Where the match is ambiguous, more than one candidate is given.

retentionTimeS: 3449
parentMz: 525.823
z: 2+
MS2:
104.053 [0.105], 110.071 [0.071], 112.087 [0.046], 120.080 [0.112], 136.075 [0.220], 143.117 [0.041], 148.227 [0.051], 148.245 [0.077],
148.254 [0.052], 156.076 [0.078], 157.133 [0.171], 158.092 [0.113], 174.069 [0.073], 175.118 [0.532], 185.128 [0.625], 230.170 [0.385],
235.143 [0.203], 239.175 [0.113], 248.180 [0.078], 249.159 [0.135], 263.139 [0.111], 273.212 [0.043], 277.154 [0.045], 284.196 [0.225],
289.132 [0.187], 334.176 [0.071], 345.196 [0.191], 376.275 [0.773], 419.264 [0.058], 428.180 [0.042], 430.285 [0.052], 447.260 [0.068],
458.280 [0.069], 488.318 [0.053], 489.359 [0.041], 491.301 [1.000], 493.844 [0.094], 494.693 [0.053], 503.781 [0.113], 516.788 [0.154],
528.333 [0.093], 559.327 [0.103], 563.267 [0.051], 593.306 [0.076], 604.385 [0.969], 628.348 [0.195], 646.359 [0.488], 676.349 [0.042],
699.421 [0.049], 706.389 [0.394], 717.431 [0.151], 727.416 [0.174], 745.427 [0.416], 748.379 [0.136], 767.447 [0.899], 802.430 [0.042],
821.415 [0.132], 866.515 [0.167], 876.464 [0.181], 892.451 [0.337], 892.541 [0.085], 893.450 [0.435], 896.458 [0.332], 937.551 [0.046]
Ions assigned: 136.075 = Y immonium, 157.133 = a2, 185.128 = b2, 230.170 = whole tag, 235.143 = int(VY-CO), 249.159 = int(YI-CO), 263.139 = int(VY), 277.154 = int(YI), 284.196 = b3, 334.176 = int(AVY), 376.275 = y1, 419.264 = a4, 447.260 = b4, 491.301 = y2, 604.385 = y3, 767.447 = y4, 866.515 = y5, 937.551 = y6
Sequence: LAVYIDK(tmt)
Assignment confidence: 99%
Next best: none
Matched intensity: 49% | Bond coverage: 6 of 6 | Protein: Lamin B1 (LMNB1, A0ABI7YMP2) | Residues: 80-86 | Species: Felis catus | Order not shown by the fragments: none

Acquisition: Sample species: Felis catus. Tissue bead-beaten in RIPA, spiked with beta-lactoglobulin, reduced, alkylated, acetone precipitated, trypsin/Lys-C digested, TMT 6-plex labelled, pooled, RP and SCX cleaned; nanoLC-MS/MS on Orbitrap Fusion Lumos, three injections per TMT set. The sample: material: kidney cortex. The protease here was trypsin. The spectra were recorded on Orbitrap Fusion Lumos.